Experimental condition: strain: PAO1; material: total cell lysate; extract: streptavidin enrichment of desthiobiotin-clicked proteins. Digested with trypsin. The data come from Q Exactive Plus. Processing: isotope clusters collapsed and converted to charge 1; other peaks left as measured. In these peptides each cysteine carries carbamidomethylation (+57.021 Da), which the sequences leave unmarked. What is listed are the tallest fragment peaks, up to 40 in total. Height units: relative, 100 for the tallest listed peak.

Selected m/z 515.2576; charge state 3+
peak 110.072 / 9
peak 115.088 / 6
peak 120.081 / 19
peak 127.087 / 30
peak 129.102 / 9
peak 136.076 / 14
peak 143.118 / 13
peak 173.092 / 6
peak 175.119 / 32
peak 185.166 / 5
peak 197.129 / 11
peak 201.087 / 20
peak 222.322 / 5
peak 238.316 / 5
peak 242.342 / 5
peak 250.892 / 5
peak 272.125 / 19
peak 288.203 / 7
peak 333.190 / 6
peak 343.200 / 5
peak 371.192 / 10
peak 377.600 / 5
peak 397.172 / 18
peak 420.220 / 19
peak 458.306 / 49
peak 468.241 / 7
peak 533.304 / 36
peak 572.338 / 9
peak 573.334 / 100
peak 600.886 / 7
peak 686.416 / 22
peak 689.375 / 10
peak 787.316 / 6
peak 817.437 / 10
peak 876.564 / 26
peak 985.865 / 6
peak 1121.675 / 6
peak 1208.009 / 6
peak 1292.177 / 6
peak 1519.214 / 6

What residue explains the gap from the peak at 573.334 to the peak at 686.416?
The interval measures 113.082 and matches leucine or isoleucine (L/I), residue mass 113.084.

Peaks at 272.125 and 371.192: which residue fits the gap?
Here the gap is 99.067, a match for valine (V) with its residue mass of 99.068.

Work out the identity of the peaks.
175.119,y1
288.203,y2
458.306,y4
573.334,y5
686.416,y6
201.087,b2
272.125,b3
371.192,b4
787.316,b8
173.092,a2
343.200,a4

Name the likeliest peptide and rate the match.
* AEAVADDDALDGLIR | 99%

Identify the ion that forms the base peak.
m/z 573.334 = y5; the last 5 residues (DGLIR), charge 1+.

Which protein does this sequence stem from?
Pyruvate kinase (ALP65_00209, A0A3M5DP23), residues 252 to 266; it is shared, with other genes numbering 1.

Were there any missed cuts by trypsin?
None present.

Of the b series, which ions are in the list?
b2, b3, b4 and b8.